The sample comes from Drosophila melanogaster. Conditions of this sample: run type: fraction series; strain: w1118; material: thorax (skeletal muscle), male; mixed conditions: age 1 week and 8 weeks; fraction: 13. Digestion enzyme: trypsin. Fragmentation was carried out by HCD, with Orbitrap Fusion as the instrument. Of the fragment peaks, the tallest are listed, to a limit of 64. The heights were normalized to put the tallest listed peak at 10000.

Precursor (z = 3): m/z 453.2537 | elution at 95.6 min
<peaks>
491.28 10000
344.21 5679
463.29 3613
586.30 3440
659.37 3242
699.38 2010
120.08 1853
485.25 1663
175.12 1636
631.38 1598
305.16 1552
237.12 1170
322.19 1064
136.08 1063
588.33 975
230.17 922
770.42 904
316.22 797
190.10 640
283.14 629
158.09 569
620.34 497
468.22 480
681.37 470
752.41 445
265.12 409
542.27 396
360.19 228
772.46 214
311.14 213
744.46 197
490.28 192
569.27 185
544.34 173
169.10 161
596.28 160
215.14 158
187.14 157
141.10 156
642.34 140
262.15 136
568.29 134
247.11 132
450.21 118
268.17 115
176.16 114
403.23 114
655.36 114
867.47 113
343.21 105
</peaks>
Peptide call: [+229.1629]-NFPALTYFR
Estimated probability: 99%
Calculated mass: 1356.7393 Da; Error: -0.0 ppm; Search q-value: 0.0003; Stretches of unproven order: none
Explained peaks: 120.08 [imm. F], 136.08 [imm. Y], 141.10 [internal PA-CO], 158.09 [y1-NH3], 169.10 [internal PA], 175.12 [y1], 187.14 [internal LT-CO], 215.14 [internal LT], 230.17 [whole tag], 237.12 [internal TY-CO], 247.11 [internal TY-H2O], 265.12 [internal TY], 283.14 [internal YF-CO], 305.16 [y2-NH3], 311.14 [internal YF], 316.22 [a1], 322.19 [y2], 344.21 [b1], 463.29 [a2], 468.22 [y3-NH3], 485.25 [y3], 491.28 [b2], 568.29 [y4-H2O], 569.27 [y4-NH3], 586.30 [y4], 588.33 [b3], 631.38 [a4], 642.34 [b4-NH3], 659.37 [b4], 681.37 [y5-H2O], 699.38 [y5], 744.46 [a5], 752.41 [y6-H2O], 770.42 [y6], 772.46 [b5], 867.47 [y7]